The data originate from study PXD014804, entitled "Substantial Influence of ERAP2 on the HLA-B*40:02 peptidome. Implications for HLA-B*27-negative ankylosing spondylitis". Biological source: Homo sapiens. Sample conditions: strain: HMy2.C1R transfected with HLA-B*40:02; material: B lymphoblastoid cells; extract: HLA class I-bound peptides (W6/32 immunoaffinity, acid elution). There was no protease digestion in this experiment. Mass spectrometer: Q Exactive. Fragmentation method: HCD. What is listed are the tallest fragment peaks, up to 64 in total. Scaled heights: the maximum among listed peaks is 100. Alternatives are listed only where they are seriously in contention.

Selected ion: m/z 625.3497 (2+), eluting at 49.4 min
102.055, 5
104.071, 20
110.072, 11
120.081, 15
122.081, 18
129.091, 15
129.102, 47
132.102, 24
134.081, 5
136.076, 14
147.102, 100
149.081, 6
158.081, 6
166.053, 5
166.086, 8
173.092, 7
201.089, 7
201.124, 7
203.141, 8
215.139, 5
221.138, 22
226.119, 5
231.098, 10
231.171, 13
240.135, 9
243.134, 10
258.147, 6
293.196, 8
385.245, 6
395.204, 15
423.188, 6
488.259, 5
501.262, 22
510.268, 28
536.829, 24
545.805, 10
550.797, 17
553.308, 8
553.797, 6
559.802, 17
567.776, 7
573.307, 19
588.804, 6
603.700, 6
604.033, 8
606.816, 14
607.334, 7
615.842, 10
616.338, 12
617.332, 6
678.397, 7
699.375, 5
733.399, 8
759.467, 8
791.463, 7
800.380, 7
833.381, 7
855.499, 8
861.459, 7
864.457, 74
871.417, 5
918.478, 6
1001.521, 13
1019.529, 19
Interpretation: KEHPQLGAGTVL
Posterior probability: 99%
Mods: none; Formula: C55H92N16O17; Precursor mass error: +1.8 ppm; Share of listed intensity explained: 28%; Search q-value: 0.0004; Species: Homo sapiens
Ions assigned:
102.055,immonium E
110.072,immonium H
132.102,y1
231.171,y2
240.135,b2-H2O
258.147,b2
395.204,b3
501.262,b10-H2O^2
510.268,b10^2
550.797,b11-H2O^2
559.802,b11^2
616.338,prec-H2O^2
733.399,b6
855.499,y9
861.459,b8
918.478,b9
1001.521,b10-H2O
1019.529,b10